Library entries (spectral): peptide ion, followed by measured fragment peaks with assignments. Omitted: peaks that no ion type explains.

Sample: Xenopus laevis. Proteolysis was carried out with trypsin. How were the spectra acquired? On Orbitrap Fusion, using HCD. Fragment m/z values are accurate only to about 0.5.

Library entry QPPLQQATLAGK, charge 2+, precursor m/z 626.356
129.09 ... 83 y1-H2O
147.11 ... 31 y1
204.08 ... 20 y2
208.11 ... 41 b2-H2O
226.17 ... 22 b2
275.10 ... 20 y3
388.35 ... 10 y4
489.21 ... 12 y5
560.25 ... 21 y6
562.31 ... 19 y11++
617.43 ... 100 precursor-H2O++
688.35 ... 20 y7
799.37 ... 18 y8-NH3
864.31 ... 13 b8
929.44 ... 10 y9
1026.42 ... 46 y10
1027.41 ... 34 y10 M+1
1030.47 ... 10 b10-H2O
1106.62 ... 6 y11-NH3
1107.44 ... 4 y11-NH3 M+1
Match confidence: very strong, 99%

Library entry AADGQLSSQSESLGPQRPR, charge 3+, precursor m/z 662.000
143.05 ... 17 b2
257.99 ... 13 b3
443.07 ... 7 b5
455.84 ... 7 y8++
563.78 ... 13 y10++
671.36 ... 27 y12++
714.96 ... 100 y13++ or b15++
771.50 ... 76 y14++
835.45 ... 13 y15++
864.02 ... 44 y16++
921.52 ... 44 y17++
1161.57 ... 4 b12
Match confidence: very strong, 99%

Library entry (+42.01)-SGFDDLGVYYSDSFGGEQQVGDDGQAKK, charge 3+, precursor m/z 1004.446
120.18 ... 49 imm. F
129.04 ... 67 y1-H2O
135.95 ... 100 imm. Y
306.12 ... 39 a3
334.13 ... 32 b3
449.03 ... 35 b4
473.12 ... 43 y14+++
531.19 ... 63 y5
564.10 ... 44 b5
645.93 ... 30 y6
709.27 ... 34 y14++
782.85 ... 34 y15++
818.34 ... 91 y8
819.31 ... 50 y8 M+1
825.71 ... 44 y16++
917.23 ... 52 y9
926.96 ... 82 y18++
1008.89 ... 91 y19++
1168.36 ... 62 y22++
1282.00 ... 37 y24++
1359.51 ... 40 y13
Match confidence: very strong, 99%

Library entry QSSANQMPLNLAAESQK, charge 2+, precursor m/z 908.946
129.14 ... 30 y1-H2O
187.98 ... 14 a2
257.01 ... 10 y2-H2O
285.05 ... 13 b3-H2O
362.15 ... 14 y3
471.15 ... 21 b5-NH3
562.18 ... 32 y5
599.25 ... 26 b6-NH3
746.36 ... 47 y7
844.37 ... 39 b8
973.51 ... 17 y9
1070.54 ... 100 y10
1201.58 ... 28 y11
1202.61 ... 12 y11 M+1
1329.63 ... 11 y12
Match confidence: very strong, 99%

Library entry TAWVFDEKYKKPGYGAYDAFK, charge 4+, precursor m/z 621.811
129.03 ... 41 y1-H2O
145.01 ... 100 a2
147.05 ... 22 y1
158.96 ... 60 imm. W
173.16 ... 44 b2
294.11 ... 18 y2
359.28 ... 6 b3
365.17 ... 13 y3
462.25 ... 10 y4-H2O
467.83 ... 7 y8++
489.29 ... 22 b8++
544.81 ... 33 y10++
589.31 ... 13 y15+++
608.97 ... 17 y11++
676.44 ... 60 y17+++
771.46 ... 62 y7
795.16 ... 22 y20+++
818.50 ... 15 y14++
940.46 ... 31 y16++
974.42 ... 9 y9-NH3
1014.09 ... 41 y17++
1088.41 ... 42 y10
1089.39 ... 28 y10 M+1
1216.51 ... 9 y11
1217.58 ... 5 y11 M+1
Match confidence: very strong, 99%

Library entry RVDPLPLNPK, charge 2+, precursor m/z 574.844
129.04 ... 63 a1 or y1-H2O
147.10 ... 28 y1
226.09 ... 23 y2-H2O
244.12 ... 100 y2
341.13 ... 40 y6++ or y3-NH3
358.15 ... 19 y3
371.13 ... 81 b3
568.31 ... 19 y5
581.26 ... 45 b5
650.32 ... 8 a6
763.39 ... 13 a7
778.38 ... 19 y7
791.37 ... 26 b7
792.25 ... 16 b7 M+1
905.36 ... 74 b8
Match confidence: very strong, 99%